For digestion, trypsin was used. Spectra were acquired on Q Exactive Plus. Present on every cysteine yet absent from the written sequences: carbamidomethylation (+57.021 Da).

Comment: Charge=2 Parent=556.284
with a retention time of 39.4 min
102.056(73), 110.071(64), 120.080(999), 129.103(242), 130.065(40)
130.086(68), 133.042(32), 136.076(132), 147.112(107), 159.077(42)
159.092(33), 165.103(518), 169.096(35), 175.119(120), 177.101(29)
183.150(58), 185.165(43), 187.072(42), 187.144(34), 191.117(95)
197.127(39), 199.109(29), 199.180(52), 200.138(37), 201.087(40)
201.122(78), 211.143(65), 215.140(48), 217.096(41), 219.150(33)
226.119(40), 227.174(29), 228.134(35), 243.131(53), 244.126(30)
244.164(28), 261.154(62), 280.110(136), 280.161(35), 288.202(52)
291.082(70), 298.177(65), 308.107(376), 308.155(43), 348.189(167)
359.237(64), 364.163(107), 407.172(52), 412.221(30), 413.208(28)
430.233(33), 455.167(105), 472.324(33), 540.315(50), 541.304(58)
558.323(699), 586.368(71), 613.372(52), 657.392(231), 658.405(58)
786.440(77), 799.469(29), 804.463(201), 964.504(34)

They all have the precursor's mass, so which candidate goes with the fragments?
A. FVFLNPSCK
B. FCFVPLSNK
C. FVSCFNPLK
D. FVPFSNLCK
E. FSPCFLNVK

B
b and y ions matched in the spectrum: 2 for A, 9 for B, 2 for C, 2 for D and 2 for E.

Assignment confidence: 99%
Fragment assignments:
  147.112 y1
  261.154 y2
  348.189 y3
  558.323 y5
  657.392 y6
  804.463 y7
  964.504 y8
  308.107 b2
  455.167 b3
  129.103 y1-H2O
  130.086 y1-NH3
  244.126 y2-NH3
  540.315 y5-H2O
  541.304 y5-NH3
  786.440 y7-H2O
  280.110 a2
  183.150 PL-CO internal
  197.127 VP internal
  201.122 LS internal
  211.143 PL internal
  298.177 PLS internal
  407.172 CFV internal
  412.221 PLSN internal
  120.080 immonium F
  133.042 immonium C(cam)